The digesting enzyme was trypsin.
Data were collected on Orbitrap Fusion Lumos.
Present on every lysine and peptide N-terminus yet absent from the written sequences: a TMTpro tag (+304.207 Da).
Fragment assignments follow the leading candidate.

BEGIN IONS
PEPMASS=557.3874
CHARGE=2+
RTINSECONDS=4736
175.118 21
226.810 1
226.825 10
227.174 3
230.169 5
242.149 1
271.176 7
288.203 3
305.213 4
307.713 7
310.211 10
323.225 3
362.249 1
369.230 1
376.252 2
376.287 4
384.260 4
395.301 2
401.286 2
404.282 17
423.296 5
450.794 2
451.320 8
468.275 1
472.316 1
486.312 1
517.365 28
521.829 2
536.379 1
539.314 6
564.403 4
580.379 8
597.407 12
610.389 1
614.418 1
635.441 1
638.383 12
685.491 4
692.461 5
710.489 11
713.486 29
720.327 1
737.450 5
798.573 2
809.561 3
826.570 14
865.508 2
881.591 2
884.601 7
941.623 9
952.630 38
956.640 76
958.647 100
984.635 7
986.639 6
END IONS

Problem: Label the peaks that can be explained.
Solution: [(175.118, "y1"), (271.176, "y2-NH3"), (288.203, "y2"), (305.213, "cleaved tag"), (310.211, "LPV internal"), (376.287, "a1"), (384.260, "y3-NH3"), (401.286, "y3"), (404.282, "b1"), (423.296, "LPVI internal"), (517.365, "b2"), (580.379, "y5-NH3"), (597.407, "y5"), (614.418, "b3"), (685.491, "a4"), (710.489, "y6"), (713.486, "b4"), (798.573, "a5"), (826.570, "b5")]

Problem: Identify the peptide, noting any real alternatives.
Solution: VLPVIIR [0.99]
Probably co-isolated: AYVVQLGALK [z=3] - y1 451.320, b2 539.314, y2 564.403, y3 635.441, b3 638.383, y4 692.461, b4 737.450, b5 865.508